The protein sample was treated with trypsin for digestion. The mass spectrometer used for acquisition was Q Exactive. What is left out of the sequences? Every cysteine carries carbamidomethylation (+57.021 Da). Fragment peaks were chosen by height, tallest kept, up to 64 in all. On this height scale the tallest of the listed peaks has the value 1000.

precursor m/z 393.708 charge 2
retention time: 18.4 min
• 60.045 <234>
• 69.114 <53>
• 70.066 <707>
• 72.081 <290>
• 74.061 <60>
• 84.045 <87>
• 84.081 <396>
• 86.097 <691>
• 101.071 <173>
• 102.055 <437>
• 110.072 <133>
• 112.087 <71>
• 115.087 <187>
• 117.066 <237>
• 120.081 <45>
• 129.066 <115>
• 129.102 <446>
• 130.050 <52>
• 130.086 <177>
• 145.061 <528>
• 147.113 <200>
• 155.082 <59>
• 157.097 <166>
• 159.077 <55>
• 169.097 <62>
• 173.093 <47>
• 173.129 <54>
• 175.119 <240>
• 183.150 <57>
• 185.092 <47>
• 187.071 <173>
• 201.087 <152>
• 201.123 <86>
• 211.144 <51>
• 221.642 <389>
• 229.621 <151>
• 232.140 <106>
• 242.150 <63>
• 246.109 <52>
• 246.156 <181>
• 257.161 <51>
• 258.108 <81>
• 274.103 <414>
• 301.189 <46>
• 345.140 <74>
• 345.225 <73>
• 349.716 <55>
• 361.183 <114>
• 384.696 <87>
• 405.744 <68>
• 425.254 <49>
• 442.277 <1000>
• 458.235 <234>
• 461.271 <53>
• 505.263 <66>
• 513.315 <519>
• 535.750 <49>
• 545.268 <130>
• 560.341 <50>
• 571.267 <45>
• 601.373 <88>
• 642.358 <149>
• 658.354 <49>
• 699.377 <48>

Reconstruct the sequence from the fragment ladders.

In neutral form, the 2+ precursor at m/z 393.708 has a mass of 785.401 Da.

The y series is read from the C-terminus and starts from water plus a proton (19.018):
y1 175.119: +156.101 = R
y2 232.140: +57.021 = G
y3 345.225: +113.085 = L/I
y4 442.277: +97.052 = P
y5 513.315: +71.038 = A
y6 642.358: +129.043 = E
y7 699.377: +57.019 = G
The whole peptide (MH+) lies 87.03 above the last y ion, matching S

Series: b; read from: N-terminus; start: a proton (1.007):
b2 145.061: +144.054 = a gap, perhaps G + S
b3 274.103: +129.042 = E
b4 345.140: +71.037 = A

We match the spectrum to SGEAPLGR, calculated mass 785.403 Da. The masses do not tell L from I, so that choice is not read from the ladders.

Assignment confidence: 99%
Assignments:
- a1, 60.045
- Imm-P, 70.066
- Imm-E-H2O, 84.045
- Imm-L/I, 86.097
- Imm-E, 102.055
- Imm-R-NH3, 112.087
- a2, 117.066
- b2, 145.061
- internal GE-CO, 159.077
- internal AP, 169.097
- internal EA-CO, 173.093
- y1, 175.119
- internal PL-CO, 183.150
- internal GE, 187.071
- internal EA, 201.087
- internal PL, 211.144
- y4^2, 221.642
- y2, 232.140
- a3, 246.109
- y5^2, 257.161
- internal GEA, 258.108
- b3, 274.103
- b4, 345.140
- y3, 345.225
- y4-NH3, 425.254
- y4, 442.277
- y5, 513.315
- y6, 642.358
- y7, 699.377